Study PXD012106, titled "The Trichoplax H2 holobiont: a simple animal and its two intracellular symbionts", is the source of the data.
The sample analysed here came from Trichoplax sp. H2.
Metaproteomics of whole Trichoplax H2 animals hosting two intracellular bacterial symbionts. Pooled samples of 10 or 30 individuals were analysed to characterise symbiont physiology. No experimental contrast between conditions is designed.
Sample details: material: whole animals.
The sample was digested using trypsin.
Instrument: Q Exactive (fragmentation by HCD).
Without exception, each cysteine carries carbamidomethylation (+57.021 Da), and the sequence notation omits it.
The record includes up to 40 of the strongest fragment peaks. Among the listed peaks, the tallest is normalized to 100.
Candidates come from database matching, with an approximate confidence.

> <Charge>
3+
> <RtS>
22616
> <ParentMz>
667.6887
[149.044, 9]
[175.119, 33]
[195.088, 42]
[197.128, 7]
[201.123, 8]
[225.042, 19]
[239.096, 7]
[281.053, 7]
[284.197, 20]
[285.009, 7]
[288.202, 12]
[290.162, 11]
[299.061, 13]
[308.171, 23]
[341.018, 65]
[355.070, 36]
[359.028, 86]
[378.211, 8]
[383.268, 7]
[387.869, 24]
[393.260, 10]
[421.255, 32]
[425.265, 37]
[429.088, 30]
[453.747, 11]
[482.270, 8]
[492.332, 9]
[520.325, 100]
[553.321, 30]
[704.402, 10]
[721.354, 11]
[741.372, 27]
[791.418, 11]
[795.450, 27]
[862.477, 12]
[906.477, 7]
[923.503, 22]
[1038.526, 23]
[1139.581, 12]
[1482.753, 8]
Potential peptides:
1. HGLIVPSSATDQELQHIR (almost certain, 99%)
Modified residues: none; Formula: C86H141N27O28; Bonds covered: 13 of 17; Neutral mass: 2000.044 Da
Labelled peaks: y1 at 175.119; y2 at 288.202; y3 at 425.265; y4 at 553.321; y6 at 795.450; y7 at 923.503; y8 at 1038.526; y9 at 1139.581; y13^2+ at 741.372; b2 at 195.088; b3 at 308.171; b4 at 421.255; b5 at 520.325; b7 at 704.402; b9 at 862.477; b10^2+ at 482.270; y7-17 at 906.477; y7-17^2+ at 453.747; b3-18 at 290.162; a4 at 393.260; a5 at 492.332; int VP at 197.128; int GLI at 284.197; int GLIV at 383.268